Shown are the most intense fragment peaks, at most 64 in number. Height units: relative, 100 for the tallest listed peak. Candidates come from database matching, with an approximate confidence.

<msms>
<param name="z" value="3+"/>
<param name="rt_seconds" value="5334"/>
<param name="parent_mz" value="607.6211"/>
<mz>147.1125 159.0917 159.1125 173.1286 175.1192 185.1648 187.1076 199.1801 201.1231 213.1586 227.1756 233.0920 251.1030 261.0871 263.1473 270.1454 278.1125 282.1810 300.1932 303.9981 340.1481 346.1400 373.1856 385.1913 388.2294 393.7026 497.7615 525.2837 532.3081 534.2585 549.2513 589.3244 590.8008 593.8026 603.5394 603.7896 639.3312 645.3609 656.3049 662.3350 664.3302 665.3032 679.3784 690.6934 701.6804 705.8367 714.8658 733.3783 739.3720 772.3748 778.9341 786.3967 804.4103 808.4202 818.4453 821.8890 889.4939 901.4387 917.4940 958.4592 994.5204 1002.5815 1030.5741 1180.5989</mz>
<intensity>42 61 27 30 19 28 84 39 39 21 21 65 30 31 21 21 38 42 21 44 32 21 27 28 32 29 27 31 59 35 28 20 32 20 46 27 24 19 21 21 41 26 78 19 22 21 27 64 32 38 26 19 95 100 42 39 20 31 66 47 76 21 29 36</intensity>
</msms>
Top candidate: YNDTFWK[Carboxymethyl]EFGTNIK
Estimated confidence: 0.75
Observed mass: 1819.841 Da
Ions assigned: 808.42 is y7, 679.38 is y6, 994.52 is y8, 159.09 is immonium W, 532.31 is y5, 147.11 is y1, 664.33 is y10^2, 772.37 is y12^2, 278.11 is b2, 1180.60 is y9, 590.80 is y9^2, 261.09 is b2-NH3, 714.87 is y11^2, 497.76 is y8^2

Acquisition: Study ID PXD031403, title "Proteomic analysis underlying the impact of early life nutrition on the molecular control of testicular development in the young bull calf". Sample origin: Bos taurus. The sample: material: testes parenchyma. The protease used was trypsin. Acquisition: HCD on Q Exactive.